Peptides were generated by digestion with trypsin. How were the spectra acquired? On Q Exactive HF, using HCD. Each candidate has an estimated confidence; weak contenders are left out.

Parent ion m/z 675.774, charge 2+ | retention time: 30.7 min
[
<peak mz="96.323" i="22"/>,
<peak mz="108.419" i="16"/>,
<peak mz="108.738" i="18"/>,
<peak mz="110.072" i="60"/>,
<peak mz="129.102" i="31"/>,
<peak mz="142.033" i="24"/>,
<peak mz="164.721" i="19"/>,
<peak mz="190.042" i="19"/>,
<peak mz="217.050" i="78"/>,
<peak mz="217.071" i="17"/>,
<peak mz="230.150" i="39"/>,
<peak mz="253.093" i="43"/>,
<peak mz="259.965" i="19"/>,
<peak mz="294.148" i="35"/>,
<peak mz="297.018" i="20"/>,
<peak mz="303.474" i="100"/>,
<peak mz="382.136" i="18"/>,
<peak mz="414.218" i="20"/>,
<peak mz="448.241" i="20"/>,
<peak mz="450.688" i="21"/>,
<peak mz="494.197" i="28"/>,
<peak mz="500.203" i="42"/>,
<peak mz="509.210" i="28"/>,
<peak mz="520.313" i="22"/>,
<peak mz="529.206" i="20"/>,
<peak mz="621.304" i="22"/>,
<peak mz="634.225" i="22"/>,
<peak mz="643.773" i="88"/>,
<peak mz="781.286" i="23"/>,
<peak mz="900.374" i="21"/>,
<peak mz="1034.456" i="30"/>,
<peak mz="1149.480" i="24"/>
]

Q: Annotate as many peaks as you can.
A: 294.148 [y2] | 253.093 [b2] | 382.136 [b3] | 634.225 [b5] | 781.286 [b6] | 529.206 [b8²⁺] | 129.102 [y1-H2O] | 230.150 [y2-CH4SO] | 1034.456 [y8-CH4SO] | 1149.480 [y9-CH4SO] | 643.773 [precursor-CH4SO²⁺] | 110.072 [immonium H]

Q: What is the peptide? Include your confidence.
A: HDEHDFFEM[+15.9949]K
How sure: 99%
Could also be: none found

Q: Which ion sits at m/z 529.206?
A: m/z 529.206 = b8²⁺; the first 8 residues (HDEHDFFE), charge 2+.